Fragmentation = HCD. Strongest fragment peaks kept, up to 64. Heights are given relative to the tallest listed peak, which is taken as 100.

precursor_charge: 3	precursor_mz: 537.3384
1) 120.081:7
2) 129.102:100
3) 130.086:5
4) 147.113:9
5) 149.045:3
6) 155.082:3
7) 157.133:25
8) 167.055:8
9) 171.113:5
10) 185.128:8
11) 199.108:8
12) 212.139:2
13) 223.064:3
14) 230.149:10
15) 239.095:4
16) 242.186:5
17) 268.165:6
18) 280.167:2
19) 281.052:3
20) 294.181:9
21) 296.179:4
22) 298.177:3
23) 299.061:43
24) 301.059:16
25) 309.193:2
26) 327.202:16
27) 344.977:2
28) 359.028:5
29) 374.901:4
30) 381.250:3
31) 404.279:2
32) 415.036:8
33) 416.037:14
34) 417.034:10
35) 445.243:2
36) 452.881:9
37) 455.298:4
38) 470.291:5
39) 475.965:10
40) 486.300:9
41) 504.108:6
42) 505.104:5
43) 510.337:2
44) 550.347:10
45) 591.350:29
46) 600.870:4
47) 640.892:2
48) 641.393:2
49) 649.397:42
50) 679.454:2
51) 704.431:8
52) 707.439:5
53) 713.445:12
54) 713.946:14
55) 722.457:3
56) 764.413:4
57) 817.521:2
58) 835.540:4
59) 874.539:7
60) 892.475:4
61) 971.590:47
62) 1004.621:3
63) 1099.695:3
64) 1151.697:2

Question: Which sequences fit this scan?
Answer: ALKPTKPGLLPSLFK
Probability: 99%
Other candidates: nothing close

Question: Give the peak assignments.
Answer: y1 at 147.113, y2 at 294.181, y5 at 591.350, y5++ at 296.179, y6 at 704.431, y7 at 817.521, y8 at 874.539, y9 at 971.590, y9++ at 486.300, y10 at 1099.695, y10++ at 550.347, y11++ at 600.870, y12++ at 649.397, y13++ at 713.445, y13+++ at 475.965, b2 at 185.128, b10++ at 510.337, y1-H2O at 129.102, y1-NH3 at 130.086, a2 at 157.133, int(PGL) at 268.165, int(LPS-H2O) at 280.167, int(LPS) at 298.177, int(KPT-H2O) at 309.193, int(KPT) at 327.202, int(PGLL) at 381.250, int(PSLF) at 445.243, int(KPTK) at 455.298, imm(F) at 120.081, y13++ 13C at 713.946